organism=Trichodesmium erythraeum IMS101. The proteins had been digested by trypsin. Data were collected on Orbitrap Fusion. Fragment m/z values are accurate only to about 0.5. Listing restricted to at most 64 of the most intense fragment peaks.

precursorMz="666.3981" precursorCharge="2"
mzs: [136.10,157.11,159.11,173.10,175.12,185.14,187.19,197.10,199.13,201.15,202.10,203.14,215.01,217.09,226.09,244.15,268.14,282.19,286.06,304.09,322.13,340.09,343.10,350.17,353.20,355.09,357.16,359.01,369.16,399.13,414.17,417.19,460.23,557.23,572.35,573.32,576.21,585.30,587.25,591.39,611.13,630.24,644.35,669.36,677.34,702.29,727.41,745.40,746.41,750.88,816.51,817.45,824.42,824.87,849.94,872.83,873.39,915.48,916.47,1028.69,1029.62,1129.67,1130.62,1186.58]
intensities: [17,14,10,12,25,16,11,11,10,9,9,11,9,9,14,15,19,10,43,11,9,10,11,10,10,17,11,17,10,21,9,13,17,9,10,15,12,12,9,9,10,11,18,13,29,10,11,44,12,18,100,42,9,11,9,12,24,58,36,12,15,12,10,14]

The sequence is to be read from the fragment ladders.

The uncharged mass of the precursor at m/z 666.3981 (2+) is 1330.782 Da.

The y series is read from the C-terminus and starts from water plus a proton (19.018):
y? 460.23: +441.21 = an unread stretch
y? 573.32: +113.09 = L/I
y? 644.35: +71.03 = A
y? 745.40: +101.05 = T
y? 816.51: +71.11 = A
y? 915.48: +98.97 = V
y? 1028.69: +113.21 = L/I
y? 1129.67: +100.98 = T
Last y ion to whole peptide (MH+): 202.12 = a gap, perhaps A + M, or D + S, or T + T

The b-ion series, read from the N-terminus, with a start of 1.007 (one proton):
b2 203.14: +202.13 = a gap, perhaps A + M, or D + S, or T + T
b3 304.09: +100.95 = T
b4 417.19: +113.10 = L/I
b6 587.25: +170.06 = a gap, perhaps A + V, or G + L/I

Together the steps give [202.13]TLVATAL[441.21], with each open stretch written as its mass. Leu and Ile weigh the same, so both are written L.

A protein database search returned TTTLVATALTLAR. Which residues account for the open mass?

202.13 = TT (calculated 202.095)
441.21 = TLAR (calculated 441.270)
Calculated mass 1330.782 Da; observed 1330.782 Da.

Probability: 0.99
Fragment matches:
m/z 816.51: y8
m/z 915.48: y9
m/z 745.40: y7
m/z 286.06: b3-H2O
m/z 817.45: y8 iso1
m/z 916.47: y9 iso1
m/z 175.12: y1 or a2
m/z 399.13: b4-H2O
m/z 644.35: y6
m/z 460.23: y4
m/z 185.14: b2-H2O
m/z 573.32: y5
m/z 157.11: y1-H2O
m/z 417.19: b4
m/z 746.41: y7 iso1
m/z 1129.67: y11
m/z 1028.69: y10
m/z 203.14: b2
m/z 304.09: b3
m/z 727.41: y7-H2O
m/z 1130.62: y11 iso1
m/z 587.25: b6